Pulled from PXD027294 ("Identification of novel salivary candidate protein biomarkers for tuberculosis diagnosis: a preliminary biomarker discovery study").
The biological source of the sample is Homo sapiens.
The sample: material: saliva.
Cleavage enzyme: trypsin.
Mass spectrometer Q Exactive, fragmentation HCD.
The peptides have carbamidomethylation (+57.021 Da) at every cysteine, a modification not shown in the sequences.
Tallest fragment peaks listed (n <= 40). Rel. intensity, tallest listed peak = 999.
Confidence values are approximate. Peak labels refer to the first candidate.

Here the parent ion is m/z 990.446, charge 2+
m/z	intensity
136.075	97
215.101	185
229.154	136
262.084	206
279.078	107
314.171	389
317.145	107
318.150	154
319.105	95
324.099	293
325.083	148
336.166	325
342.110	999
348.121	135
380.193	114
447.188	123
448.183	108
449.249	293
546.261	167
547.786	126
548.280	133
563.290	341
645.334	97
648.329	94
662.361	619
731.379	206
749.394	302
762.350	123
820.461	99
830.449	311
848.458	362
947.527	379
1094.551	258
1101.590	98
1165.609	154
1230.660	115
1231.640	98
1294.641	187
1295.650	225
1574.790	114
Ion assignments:
136.075  immonium Y
262.084  TC internal
318.150  b_3-H2O
319.105  GTC internal
324.099  y_2-H2O
336.166  b_3
342.110  y_2
348.121  M(ox)AE internal
447.188  VM(ox)AE internal
449.249  b_4
546.261  b_5-NH3
547.786  b_10²⁺
563.290  b_5
645.334  b_6-NH3
662.361  b_6
731.379  b_7-H2O
749.394  b_7
820.461  a_8
830.449  b_8-H2O
848.458  b_8
947.527  b_9
1094.551  b_10
1165.609  b_11
1294.641  b_12
1295.650  b_12 M+1
Assignment: PTHINVSVVM(ox)AEADGTCY, probability 0.98
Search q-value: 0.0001
Protein match: Immunoglobulin alpha-2 heavy chain (P0DOX2)
Precursor neutral mass: 1978.877 Da